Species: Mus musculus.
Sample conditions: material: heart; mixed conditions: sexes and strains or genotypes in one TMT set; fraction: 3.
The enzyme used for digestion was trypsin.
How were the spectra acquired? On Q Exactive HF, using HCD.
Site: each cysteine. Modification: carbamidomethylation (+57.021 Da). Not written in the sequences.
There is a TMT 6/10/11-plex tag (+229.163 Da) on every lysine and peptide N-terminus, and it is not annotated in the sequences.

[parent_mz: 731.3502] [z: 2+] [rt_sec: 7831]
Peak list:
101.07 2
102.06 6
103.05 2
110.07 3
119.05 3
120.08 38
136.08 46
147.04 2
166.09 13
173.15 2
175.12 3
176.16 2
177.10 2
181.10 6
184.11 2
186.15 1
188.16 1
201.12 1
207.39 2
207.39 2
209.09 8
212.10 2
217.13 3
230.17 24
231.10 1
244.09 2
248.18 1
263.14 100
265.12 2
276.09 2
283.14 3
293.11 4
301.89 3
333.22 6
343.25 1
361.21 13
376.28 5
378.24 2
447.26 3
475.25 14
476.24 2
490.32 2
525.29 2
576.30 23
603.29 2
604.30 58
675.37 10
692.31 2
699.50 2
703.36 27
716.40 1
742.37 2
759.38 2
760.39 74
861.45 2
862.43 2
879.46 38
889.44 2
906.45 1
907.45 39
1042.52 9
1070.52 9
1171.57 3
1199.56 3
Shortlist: {"MNEVGFYEPF": "99%"}
Elemental formula: C66[13C]4H97N12[15N]O19S; Calculated mass: 1460.6849 Da; Mass error: +0.7 ppm; Backbone bonds with an ion: 9 of 9; Species: Mus musculus; Precursor neutral mass: 1460.686 Da; Order taken from the database: none
Identified fragments: [(263.14, "y2"), (760.39, "b5"), (604.30, "b3"), (136.08, "imm(Y)"), (907.45, "b6"), (120.08, "imm(F)"), (879.46, "a6"), (703.36, "b4"), (230.17, "whole tag"), (576.30, "a3"), (475.25, "b2"), (361.21, "b1"), (166.09, "y1"), (675.37, "a4"), (1070.52, "b7"), (1042.52, "a7"), (102.06, "imm(E)"), (333.22, "a1"), (293.11, "int. YE"), (447.26, "a2"), (1171.57, "a8"), (1199.56, "b8"), (265.12, "int. YE-CO"), (244.09, "int. NE"), (889.44, "b6-H2O"), (742.37, "b5-H2O")]